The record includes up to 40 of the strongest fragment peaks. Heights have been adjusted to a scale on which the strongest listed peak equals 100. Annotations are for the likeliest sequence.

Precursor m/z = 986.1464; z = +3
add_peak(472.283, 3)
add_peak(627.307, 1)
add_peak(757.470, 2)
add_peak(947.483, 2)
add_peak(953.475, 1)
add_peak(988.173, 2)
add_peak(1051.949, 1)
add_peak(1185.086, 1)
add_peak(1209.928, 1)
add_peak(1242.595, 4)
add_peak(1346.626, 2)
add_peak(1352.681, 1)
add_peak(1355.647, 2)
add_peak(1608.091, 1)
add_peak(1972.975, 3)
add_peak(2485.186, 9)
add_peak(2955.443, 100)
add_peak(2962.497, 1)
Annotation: b22^2 at 1242.595, y4 at 472.283, b24-H2O^2 at 1346.626, b24^2 at 1355.647, y25^3 at 947.483, y11^2 at 627.307, y12 at 1352.681, b21^2 at 1185.086
Possible peptides:
  DTLMISRTPEVTC(+57.02)VVVDVSHEDPEVK via the M+1 peak (confidence 0.40)

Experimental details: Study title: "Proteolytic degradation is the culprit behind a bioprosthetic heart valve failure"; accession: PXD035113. The sample was obtained from Homo sapiens. Proteolysis: trypsin. Mass spectrometer used: maXis.